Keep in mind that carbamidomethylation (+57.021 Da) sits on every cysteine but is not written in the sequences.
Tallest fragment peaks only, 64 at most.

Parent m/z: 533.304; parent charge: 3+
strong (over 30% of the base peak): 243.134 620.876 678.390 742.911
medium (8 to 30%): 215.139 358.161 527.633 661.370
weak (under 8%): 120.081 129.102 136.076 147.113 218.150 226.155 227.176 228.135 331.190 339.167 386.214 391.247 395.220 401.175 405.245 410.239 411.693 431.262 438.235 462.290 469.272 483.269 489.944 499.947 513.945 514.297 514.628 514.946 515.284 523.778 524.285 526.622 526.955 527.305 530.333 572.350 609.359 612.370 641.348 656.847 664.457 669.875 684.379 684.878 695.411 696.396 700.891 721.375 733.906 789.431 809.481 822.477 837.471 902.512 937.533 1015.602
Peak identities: [(147.113, "y1"), (218.150, "y2"), (431.262, "y4"), (530.333, "y5"), (661.370, "y6"), (331.190, "y6++"), (789.431, "y7"), (395.220, "y7++"), (902.512, "y8"), (1015.602, "y9"), (572.350, "y10++"), (620.876, "y11++"), (678.390, "y12++"), (742.911, "y13++"), (243.134, "b2"), (358.161, "b3"), (696.396, "b6"), (809.481, "b7"), (405.245, "b7++"), (937.533, "b8"), (469.272, "b8++"), (641.348, "b11++"), (129.102, "y1-H2O"), (669.875, "y12-NH3++"), (733.906, "y13-H2O++"), (215.139, "a2"), (527.305, "parent-H2O+++"), (527.633, "parent-NH3+++"), (226.155, "int(PK)"), (227.176, "int(IL)")]
Possible sequences: {"IEDPKILQMVNVAK": "very strong"}
Modifications: none
Elemental formula: C71H124N18O21S
Cleavages seen: 13 of 13
Measured neutral mass: 1596.890 Da
Stretches of unproven order: none

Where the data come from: The sample: run type: standard. Method used for fragmentation: HCD. These are synthetic peptides, not a digest.